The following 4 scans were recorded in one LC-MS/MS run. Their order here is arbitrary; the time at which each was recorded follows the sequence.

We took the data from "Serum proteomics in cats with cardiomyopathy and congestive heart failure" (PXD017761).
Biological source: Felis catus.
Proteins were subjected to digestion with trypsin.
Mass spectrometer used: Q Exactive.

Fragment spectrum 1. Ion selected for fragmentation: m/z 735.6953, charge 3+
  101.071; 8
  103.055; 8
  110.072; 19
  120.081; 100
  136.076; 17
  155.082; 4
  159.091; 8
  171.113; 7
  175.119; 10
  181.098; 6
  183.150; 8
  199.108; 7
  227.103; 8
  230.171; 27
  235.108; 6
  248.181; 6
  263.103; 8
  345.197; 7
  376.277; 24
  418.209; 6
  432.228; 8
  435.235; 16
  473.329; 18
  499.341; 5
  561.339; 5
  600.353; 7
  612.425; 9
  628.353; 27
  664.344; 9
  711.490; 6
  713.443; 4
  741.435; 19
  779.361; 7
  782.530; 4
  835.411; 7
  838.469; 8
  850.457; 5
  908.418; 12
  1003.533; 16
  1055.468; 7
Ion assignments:
175.12	y1 +R
435.24	y3 +PY
664.34	y5 +TQ
779.36	y6 +D
908.42	y7 +E
1055.47	y8 +F
345.20	b1 +[TMT6plex]-D
432.23	b2 +S
628.35	b4 +PV
741.44	b5 +L
1003.53	b7 +FD
418.21	y3-NH3
600.35	a4
713.44	a5
235.11	internal FD-CO
263.10	internal FD
101.07	immonium Q
120.08	immonium F
136.08	immonium Y
230.17	intact tag
First choice: [TMT6plex]-DSPVLFDFFEDTQPYR (prob. 0.99)
RT (min): 107.7

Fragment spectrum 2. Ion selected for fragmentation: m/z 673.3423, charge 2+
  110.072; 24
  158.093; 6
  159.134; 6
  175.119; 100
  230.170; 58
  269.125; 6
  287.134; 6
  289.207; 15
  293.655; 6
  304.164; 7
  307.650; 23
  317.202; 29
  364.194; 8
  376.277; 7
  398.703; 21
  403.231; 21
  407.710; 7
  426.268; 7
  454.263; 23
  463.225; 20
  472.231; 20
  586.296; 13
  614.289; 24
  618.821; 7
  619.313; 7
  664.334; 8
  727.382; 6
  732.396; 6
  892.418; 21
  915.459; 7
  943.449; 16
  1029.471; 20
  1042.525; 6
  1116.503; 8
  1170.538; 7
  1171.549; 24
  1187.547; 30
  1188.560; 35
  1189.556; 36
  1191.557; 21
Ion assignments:
175.12	y1 +R
304.16	y2 +E
403.23	y3 +V
619.31	y5 +SE
732.40	y6 +I
892.42	y7 +C[Carbamidomethyl]
1029.47	y8 +H
317.20	b1 +[TMT6plex]-S
454.26	b2 +H
614.29	b3 +C[Carbamidomethyl]
727.38	b4 +I
364.19	b4^2
407.71	b5^2 +S
943.45	b6 +E
472.23	b6^2
1042.53	b7 +V
1171.55	b8 +E
158.09	y1-NH3
287.13	y2-NH3
398.70	b5-H2O^2
463.23	b6-H2O^2
289.21	a1
426.27	a2
586.30	a3
915.46	a6
664.33	parent-H2O^2
110.07	immonium H
230.17	intact tag
First choice: [TMT6plex]-SHC[Carbamidomethyl]ISEVER (prob. 0.99)
RT (min): 42.2

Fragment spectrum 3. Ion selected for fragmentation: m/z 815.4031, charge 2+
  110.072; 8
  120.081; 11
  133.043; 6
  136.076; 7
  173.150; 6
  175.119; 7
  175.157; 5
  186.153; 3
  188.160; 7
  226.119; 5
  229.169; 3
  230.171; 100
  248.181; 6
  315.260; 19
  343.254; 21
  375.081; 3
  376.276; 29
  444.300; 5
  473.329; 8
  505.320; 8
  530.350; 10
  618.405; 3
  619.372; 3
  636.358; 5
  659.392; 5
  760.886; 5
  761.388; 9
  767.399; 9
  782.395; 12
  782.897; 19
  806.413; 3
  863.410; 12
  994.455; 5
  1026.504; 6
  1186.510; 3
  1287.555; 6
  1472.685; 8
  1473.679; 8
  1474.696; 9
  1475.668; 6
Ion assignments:
376.28	y1 +K[TMT6plex]
505.32	y2 +E
636.36	y3 +M
767.40	y4 +M
1186.51	y8
1287.56	y9 +T
343.25	b1 +[TMT6plex]-I
444.30	b2 +T
863.41	b6
994.46	b7 +M
315.26	a1
133.04	immonium C(cam)
230.17	intact tag
First choice: [TMT6plex]-ITC[Carbamidomethyl]SGDMMEK[TMT6plex] (prob. 0.90)
RT (min): 66.7

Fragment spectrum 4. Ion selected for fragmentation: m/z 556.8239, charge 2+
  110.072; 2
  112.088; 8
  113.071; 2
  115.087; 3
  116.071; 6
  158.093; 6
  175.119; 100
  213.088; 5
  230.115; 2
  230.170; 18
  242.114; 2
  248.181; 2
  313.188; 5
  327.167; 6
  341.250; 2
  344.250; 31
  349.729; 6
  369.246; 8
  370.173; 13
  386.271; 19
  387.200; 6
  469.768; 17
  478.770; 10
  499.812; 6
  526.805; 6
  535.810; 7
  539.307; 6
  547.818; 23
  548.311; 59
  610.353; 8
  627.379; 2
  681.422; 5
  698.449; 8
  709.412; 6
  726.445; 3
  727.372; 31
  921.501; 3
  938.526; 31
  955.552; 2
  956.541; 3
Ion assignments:
175.12	y1 +R
387.20	y3 +PD
727.37	y7
386.27	b1 +[TMT6plex]-R
627.38	b4 +PSG
726.45	b5 +V
938.53	b7 +PD
469.77	b7^2
158.09	y1-NH3
370.17	y3-NH3
610.35	b4-NH3
709.41	b5-NH3
921.50	b7-NH3
698.45	a5
547.82	parent-H2O^2
548.31	parent-NH3^2
213.09	internal PD
242.11	internal PSG
112.09	immonium R-NH3
230.17	intact tag
First choice: [TMT6plex]-RPSGVPDR (prob. 0.85) / another sequence or form (prob. 0.15)
RT (min): 37.9